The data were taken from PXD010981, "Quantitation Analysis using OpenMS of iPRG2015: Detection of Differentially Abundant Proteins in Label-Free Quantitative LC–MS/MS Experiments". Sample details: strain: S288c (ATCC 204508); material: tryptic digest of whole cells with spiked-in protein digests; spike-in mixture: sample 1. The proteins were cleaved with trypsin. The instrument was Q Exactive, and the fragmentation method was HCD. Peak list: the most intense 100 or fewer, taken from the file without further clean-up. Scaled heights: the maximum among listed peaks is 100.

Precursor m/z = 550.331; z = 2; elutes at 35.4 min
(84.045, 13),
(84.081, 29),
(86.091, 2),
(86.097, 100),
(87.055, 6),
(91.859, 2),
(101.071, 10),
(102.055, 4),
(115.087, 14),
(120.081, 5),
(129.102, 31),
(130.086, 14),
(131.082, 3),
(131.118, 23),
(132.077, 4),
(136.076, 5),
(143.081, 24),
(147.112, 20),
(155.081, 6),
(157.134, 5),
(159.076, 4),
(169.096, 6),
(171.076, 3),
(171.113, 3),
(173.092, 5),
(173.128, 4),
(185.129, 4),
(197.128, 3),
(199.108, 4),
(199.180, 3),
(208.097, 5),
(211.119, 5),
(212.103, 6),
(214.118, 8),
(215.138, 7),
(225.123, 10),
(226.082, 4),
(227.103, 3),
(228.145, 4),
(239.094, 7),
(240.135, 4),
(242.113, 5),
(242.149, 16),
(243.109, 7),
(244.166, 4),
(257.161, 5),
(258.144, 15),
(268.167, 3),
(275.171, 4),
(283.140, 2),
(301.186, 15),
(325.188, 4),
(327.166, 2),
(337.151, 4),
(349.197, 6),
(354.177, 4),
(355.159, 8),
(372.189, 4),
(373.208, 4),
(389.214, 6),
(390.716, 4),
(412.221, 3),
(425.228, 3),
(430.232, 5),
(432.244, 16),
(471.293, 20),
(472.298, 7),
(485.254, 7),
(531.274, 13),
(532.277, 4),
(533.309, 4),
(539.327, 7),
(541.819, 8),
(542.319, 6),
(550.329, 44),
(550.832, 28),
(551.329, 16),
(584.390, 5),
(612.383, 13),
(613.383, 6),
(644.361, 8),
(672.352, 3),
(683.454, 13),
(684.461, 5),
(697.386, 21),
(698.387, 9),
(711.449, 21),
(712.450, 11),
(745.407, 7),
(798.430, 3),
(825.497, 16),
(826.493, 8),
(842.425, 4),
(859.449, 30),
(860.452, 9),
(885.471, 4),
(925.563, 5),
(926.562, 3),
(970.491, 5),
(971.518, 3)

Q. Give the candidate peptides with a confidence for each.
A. ARLGTLVNQK
ID confidence: almost certain

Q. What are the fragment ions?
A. {"84.045": "immonium Q-NH3", "84.081": "immonium K-NH3", "86.097": "immonium L/I", "87.055": "immonium N", "101.071": "immonium Q", "129.102": "y1-H2O", "130.086": "y1-NH3", "147.112": "y1", "211.119": "b2-NH3", "228.145": "b2", "257.161": "y2-H2O", "258.144": "y2-NH3", "275.171": "y2", "301.186": "y5²⁺", "372.189": "y3-NH3", "389.214": "y3", "541.819": "precursor-NH3²⁺", "542.319": "precursor-NH3²⁺+i", "550.329": "precursor²⁺", "550.832": "precursor²⁺+i", "551.329": "precursor²⁺+2i", "584.390": "a6", "612.383": "b6", "613.383": "b6+i", "683.454": "a7", "684.461": "a7+i", "711.449": "b7", "712.450": "b7+i", "825.497": "b8", "826.493": "b8+i"}

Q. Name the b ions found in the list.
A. b2, b6, b7 and b8.

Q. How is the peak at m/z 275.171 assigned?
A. What appears at m/z 275.171 is y2, namely the last 2 residues (QK), charge 1+.

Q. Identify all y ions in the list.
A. y1, y2, y3 and y5.